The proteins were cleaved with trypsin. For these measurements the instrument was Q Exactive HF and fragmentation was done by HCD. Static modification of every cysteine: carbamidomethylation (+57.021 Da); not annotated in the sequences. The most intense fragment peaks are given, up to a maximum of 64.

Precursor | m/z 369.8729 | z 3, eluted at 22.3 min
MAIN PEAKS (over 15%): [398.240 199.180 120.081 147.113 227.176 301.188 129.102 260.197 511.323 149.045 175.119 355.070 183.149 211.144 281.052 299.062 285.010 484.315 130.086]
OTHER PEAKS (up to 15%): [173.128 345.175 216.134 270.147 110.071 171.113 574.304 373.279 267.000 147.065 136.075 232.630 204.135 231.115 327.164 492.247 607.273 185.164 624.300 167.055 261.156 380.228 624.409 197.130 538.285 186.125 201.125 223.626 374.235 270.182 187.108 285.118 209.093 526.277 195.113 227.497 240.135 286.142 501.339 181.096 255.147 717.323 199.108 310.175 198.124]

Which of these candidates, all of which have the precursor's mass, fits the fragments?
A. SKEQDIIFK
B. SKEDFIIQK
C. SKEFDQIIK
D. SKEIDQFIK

The answer is C.

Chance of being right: 99%
Assigned peaks: 120.081 immonium F, 129.102 y_1-H2O, 130.086 y_1-NH3, 147.113 y_1, 198.124 b_2-H2O, 199.108 b_2-NH3, 216.134 b_2, 260.197 y_2, 327.164 b_3-H2O, 345.175 b_3, 373.279 y_3, 484.315 y_4-NH3, 492.247 b_4, 501.339 y_4, 607.273 b_5, 717.323 b_6-H2O
Further peaks fit a co-eluting peptide: IILPPGK/2 at m/z 369.25, with 204.135 y_2, 227.176 b_2, 301.188 y_3, 398.240 y_4, 511.323 y_5, 624.409 y_6